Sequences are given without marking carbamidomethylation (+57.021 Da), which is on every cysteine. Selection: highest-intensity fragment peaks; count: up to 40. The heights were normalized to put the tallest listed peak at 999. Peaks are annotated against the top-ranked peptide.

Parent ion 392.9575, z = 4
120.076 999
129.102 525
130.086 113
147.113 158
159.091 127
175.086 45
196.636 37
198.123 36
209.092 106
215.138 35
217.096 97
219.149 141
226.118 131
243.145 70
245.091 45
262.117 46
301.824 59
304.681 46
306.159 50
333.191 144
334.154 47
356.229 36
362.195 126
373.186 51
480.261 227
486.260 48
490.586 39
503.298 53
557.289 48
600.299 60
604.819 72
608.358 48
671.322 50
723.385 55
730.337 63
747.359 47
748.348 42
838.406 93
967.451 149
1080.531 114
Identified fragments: 129.102 is y1-H2O, 130.086 is y1-NH3, 147.113 is y1, 159.091 is imm W, 219.149 is a2, 304.681 is y4++, 333.191 is y2, 356.229 is internal NKL, 362.195 is y5++, 480.261 is y3, 490.586 is y11+++, 503.298 is internal FNKL, 604.819 is y9++, 608.358 is y4, 723.385 is y5, 838.406 is y6, 967.451 is y7, 1080.531 is y8
Leading candidate: VFNKLEDDKFWK, almost certain
Elemental formula: C75H109N17O20 | Precursor error: -1.6 ppm | Intensity explained: 51% | Bonds covered: 10 of 11 | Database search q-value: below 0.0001 | From protein: FACT complex subunit (SMACR_03231, A0A8S8ZZT4) | Species: Sordaria macrospora | Precursor neutral mass: 1567.801 Da | Residues whose order the peaks leave open: F2-N3

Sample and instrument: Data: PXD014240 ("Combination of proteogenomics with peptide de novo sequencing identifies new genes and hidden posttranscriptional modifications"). Sampled organism(s): Sordaria macrospora. Sample conditions: strain: R19027 (wild type); genotype: wild type; genome: PRJNA391581; material: mycelium; time: 7 days; medium: BMM liquid medium; method: trypsin digestion, pH 8. Proteolytic enzyme: trypsin.